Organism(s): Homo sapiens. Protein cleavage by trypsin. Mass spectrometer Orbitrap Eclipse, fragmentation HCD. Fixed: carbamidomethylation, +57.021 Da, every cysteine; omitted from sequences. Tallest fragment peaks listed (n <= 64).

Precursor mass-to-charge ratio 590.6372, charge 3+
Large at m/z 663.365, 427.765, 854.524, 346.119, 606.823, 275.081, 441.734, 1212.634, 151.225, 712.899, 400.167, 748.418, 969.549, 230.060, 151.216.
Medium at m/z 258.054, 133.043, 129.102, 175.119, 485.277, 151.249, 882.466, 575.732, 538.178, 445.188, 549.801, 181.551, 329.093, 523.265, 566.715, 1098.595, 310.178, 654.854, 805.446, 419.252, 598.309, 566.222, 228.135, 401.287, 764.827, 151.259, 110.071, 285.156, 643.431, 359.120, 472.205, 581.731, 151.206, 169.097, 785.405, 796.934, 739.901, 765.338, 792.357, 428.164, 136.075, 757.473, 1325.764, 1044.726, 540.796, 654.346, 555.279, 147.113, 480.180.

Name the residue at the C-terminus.
Arginine (R)

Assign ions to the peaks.
175.119 [y1]; 401.287 [y3]; 643.431 [y5]; 757.473 [y6]; 854.524 [y7]; 427.765 [y7²⁺]; 969.549 [y8]; 485.277 [y8²⁺]; 1098.595 [y9]; 549.801 [y9²⁺]; 1212.634 [y10]; 606.823 [y10²⁺]; 663.365 [y11²⁺]; 712.899 [y12²⁺]; 748.418 [y13²⁺]; 805.446 [y14²⁺]; 275.081 [b2]; 346.119 [b3]; 445.188 [b4]; 419.252 [y7-NH3²⁺]; 540.796 [y9-H2O²⁺]; 598.309 [y10-NH3²⁺]; 654.854 [y11-NH3²⁺]; 739.901 [y13-NH3²⁺]; 796.934 [y14-NH3²⁺]; 258.054 [b2-NH3]; 329.093 [b3-NH3]; 428.164 [b4-NH3]; 133.043 [a1]; 228.135 [IN internal]; 285.156 [NAV internal]; 359.120 [NED internal]; 472.205 [INED internal]

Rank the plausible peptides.
CNAVINEDPNNKLIR [almost certain]

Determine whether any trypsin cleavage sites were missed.
Yes; the enzyme missed 1, after K12.

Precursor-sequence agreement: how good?
The deviation from the calculated m/z of 590.6369 is +0.4 ppm.